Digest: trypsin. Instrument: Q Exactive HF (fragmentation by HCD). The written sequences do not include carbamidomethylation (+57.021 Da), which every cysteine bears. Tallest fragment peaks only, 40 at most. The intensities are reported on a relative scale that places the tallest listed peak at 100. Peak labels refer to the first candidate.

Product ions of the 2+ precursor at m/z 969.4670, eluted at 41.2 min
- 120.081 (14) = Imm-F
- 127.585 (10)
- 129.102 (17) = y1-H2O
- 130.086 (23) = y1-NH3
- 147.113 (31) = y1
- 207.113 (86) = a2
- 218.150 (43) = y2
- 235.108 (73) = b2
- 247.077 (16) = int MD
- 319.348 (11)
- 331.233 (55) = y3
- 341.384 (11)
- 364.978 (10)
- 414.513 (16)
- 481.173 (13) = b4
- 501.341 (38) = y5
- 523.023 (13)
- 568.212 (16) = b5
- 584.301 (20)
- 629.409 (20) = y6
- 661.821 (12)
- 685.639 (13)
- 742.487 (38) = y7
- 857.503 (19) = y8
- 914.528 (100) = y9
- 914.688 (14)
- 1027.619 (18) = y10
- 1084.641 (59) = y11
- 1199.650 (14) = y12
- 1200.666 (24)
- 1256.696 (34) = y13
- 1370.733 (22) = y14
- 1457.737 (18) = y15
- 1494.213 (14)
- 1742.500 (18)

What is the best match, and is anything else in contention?
SFMDSNGDGIGDLQGIIAK, probability 99%

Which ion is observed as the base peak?
Peak at m/z 914.528, assigned y9: the last 9 residues (GDLQGIIAK), charge 1+.

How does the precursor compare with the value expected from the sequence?
We calculate m/z 969.4673, so the error is -0.3 ppm.

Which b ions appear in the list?
b2, b4 and b5.